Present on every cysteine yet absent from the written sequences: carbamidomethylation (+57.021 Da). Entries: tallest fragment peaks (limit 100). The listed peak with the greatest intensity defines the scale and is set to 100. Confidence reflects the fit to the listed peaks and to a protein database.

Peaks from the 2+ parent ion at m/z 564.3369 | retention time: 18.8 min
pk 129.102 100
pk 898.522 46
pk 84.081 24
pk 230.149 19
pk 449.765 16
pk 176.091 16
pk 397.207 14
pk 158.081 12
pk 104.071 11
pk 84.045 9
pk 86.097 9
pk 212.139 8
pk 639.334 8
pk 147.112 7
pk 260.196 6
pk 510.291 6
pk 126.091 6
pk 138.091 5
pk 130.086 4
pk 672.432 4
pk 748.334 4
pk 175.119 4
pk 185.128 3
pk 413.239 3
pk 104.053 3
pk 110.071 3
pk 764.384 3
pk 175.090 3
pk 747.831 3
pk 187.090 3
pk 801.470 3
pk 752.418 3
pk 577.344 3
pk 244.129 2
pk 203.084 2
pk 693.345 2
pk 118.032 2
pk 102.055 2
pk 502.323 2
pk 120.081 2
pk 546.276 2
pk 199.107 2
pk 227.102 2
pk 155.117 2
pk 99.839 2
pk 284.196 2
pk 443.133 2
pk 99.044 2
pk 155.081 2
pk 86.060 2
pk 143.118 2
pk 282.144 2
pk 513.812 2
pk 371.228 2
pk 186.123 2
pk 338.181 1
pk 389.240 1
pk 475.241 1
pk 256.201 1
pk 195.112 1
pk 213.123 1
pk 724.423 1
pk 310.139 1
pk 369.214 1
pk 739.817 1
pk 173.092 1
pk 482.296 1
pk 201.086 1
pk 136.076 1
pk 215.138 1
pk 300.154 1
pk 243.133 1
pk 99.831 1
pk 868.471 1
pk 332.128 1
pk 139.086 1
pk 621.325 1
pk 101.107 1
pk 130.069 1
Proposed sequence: TKPEK[+42.0106]LELK
Reliability: 0.45
Close rivals: TKPEK[+42.0106]IEIK [0.45]
Precursor neutral mass: 1126.659 Da
Marked peaks, assuming the first: 129.102 = y1-H2O | 898.522 = y7 | 84.081 = imm(K-NH3) | 230.149 = b2 | 449.765 = y7^2+ | 397.207 = internal PEK[+42.0106] | 84.045 = imm(E-H2O) | 86.097 = imm(L/I) | 212.139 = b2-H2O | 639.334 = internal PEK[+42.0106]LE | 147.112 = y1 | 260.196 = y2 | 510.291 = internal PEK[+42.0106]L | 126.091 = imm(K(ac)-NH3) | 130.086 = y1-NH3 | 672.432 = y5 | 413.239 = internal EK[+42.0106]L | 801.470 = y6 | 752.418 = internal PEK[+42.0106]LEL | 102.055 = imm(E) | 502.323 = y4 | 143.118 = imm(K(ac)) | 513.812 = y8^2+ | 371.228 = y3-H2O | 389.240 = y3 | 213.123 = b2-NH3 | 868.471 = b7 | 101.107 = imm(K)

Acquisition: Conditions of this sample: method: data-dependent acquisition. Proteolysis: trypsin. Peptide fragmentation: HCD.